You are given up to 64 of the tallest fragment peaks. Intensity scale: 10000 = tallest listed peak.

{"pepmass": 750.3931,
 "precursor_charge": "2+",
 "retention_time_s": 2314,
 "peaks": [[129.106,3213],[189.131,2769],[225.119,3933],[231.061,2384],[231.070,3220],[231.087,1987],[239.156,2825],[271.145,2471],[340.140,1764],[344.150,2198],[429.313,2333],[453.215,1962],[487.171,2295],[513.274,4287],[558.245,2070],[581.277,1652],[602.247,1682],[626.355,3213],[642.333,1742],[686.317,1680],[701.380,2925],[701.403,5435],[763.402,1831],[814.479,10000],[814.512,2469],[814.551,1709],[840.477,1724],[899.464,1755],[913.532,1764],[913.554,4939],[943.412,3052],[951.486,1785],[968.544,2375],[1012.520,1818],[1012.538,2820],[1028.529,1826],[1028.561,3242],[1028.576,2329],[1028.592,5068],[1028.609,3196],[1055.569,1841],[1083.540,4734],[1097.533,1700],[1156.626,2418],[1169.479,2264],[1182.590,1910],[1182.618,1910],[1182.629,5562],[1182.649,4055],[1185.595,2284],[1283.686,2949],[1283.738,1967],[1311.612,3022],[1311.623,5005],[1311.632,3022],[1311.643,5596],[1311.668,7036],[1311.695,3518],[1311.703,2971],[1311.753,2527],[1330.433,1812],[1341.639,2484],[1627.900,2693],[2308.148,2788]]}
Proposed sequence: DDLQDVIGRAVEIG 0.99
Molecular formula: C63H106N18O24 | Calculated mass: 1498.7627 Da | Precursor error: +5.9 ppm | Protein match: Deoxyribonuclease TATDN1 (TATDN1, Q6P1N9) | Location: 30-43 | Protein's organism: Homo sapiens | Precursor neutral mass: 1498.772 Da
Interpreted peaks:
y7+ 701.403
y8+ 814.479
y9+ 913.554
y10+ 1028.576
y11+ 1156.626
b2+ 231.061
b3+ 344.150
b9+ 1012.520
b10+ 1083.540
b11+ 1182.618
b12+ 1311.643
y6-H2O+ 626.355

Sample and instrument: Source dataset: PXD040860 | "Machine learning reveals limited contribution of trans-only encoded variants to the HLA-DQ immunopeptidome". The sample derives from Homo sapiens. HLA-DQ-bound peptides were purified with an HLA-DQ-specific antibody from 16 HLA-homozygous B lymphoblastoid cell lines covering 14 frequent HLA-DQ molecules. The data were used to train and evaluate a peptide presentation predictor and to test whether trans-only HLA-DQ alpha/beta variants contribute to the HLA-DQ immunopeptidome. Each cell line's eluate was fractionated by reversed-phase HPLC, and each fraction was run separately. Experimental condition: run type: fraction series; strain: IHW09090; material: HLA-homozygous B lymphoblastoid cells; medium: RPMI with 15% fetal bovine serum and sodium pyruvate; extract: HLA-DQ-bound peptides (SPVL3 antibody affinity eluate); fraction: RP-HPLC fraction 24. Note that the peptides were measured with no protease digestion. The data come from TripleTOF 5600.